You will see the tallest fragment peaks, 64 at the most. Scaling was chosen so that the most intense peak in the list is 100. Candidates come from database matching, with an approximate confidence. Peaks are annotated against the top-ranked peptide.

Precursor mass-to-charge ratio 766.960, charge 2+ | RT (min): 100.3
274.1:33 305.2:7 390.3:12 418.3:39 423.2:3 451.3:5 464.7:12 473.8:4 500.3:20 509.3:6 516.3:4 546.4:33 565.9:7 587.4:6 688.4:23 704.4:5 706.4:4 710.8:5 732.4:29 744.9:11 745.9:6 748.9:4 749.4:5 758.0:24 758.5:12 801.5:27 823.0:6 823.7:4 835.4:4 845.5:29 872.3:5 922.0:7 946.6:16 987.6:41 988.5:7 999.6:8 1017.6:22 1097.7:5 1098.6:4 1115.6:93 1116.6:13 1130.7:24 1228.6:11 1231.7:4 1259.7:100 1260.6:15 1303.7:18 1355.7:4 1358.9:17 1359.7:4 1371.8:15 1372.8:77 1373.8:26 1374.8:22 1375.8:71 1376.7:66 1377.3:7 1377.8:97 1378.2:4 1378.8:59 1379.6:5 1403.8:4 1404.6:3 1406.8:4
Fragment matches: 274.1 -> y2, 516.3 -> y4, 587.4 -> y5, 688.4 -> y6, 801.5 -> y7, 987.6 -> y8, 1115.6 -> y9, 418.3 -> b1, 546.4 -> b2, 732.4 -> b3, 845.5 -> b4, 946.6 -> b5, 1017.6 -> b6, 1130.7 -> b7, 1259.7 -> b8, 1358.9 -> b9, 1097.7 -> y9-18, 999.6 -> b6-18, 390.3 -> a1, 704.4 -> a3, 1231.7 -> a8, 758.0 -> parent-18^2+, 988.5 -> y8 M+1, 1116.6 -> y9 M+1, 1260.6 -> b8 M+1, 1359.7 -> b9 M+1
Ranked matches: {"[TMTpro]-LQWLTALEVR": "secure"}
Chemical formula: C65[13C]7H118N16[15N]2O18 | Cleavages seen: 9 of 9 | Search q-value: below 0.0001 | Stretches of unproven order: none

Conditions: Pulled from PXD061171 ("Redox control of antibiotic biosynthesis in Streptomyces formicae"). This one is from Streptomyces formicae. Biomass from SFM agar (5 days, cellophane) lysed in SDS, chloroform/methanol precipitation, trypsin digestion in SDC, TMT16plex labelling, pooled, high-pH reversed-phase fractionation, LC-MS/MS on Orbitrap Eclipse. The sample: material: whole-cell biomass; medium: SFM agar; time: 5 days growth. Proteins were proteolysed with trypsin. The instrument in this experiment was Orbitrap Eclipse; ions were fragmented by CID. Fragments were measured at unit resolution, so match them within 0.5 m/z.